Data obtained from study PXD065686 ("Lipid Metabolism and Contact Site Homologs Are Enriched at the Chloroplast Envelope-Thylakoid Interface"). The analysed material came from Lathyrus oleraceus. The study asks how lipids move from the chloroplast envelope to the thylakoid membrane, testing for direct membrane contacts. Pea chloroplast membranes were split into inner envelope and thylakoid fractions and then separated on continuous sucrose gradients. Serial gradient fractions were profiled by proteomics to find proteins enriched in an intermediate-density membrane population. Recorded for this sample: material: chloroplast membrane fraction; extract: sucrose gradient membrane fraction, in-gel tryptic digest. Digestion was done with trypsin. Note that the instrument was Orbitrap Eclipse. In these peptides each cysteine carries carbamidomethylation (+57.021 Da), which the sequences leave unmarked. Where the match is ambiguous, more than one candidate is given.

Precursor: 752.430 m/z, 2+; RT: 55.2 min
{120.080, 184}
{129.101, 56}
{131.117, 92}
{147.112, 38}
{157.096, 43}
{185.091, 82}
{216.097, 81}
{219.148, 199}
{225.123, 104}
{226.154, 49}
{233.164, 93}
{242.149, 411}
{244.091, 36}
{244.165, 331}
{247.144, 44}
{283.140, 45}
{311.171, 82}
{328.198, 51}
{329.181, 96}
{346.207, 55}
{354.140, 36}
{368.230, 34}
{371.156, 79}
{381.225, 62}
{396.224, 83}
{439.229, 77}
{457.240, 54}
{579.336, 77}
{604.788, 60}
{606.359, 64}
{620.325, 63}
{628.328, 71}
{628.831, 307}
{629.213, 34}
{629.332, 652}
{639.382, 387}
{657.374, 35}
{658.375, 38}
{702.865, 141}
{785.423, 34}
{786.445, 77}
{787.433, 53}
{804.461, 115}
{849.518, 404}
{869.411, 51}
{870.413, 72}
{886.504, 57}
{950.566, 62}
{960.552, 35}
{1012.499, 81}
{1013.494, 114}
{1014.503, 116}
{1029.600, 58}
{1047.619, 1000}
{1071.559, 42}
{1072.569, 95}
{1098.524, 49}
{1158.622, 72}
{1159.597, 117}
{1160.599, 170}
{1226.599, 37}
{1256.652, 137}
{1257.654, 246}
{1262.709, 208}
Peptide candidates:
* LQSQPTPLPGQLPK [99%]
PTMs: none | Molecular formula: C68H114N18O20 | Theoretical neutral mass: 1502.8457 Da | Intensity explained: 47% | Bond coverage: 8 of 13 | From protein: Mitochondrial carnitine/acylcarnitine carrier-like protein (KIW84_043524, A0A9D4XIK2) | Protein's organism: Pisum sativum | Residues whose order the peaks leave open: L1-Q2, P7-L8, P9-L12
What each peak is: [(129.10, "y1-H2O"), (147.11, "y1"), (216.10, "internal QS"), (225.12, "b2-NH3"), (226.15, "y2-H2O"), (242.15, "b2"), (244.17, "y2"), (283.14, "internal PGQ"), (311.17, "b3-H2O"), (329.18, "b3"), (396.22, "internal LPGQ"), (439.23, "b4-H2O"), (457.24, "b4"), (579.34, "y11-H2O(2+)"), (606.36, "internal PLPGQL"), (639.38, "y6"), (849.52, "y8"), (950.57, "y9"), (1029.60, "y10-H2O"), (1047.62, "y10"), (1262.71, "y12")]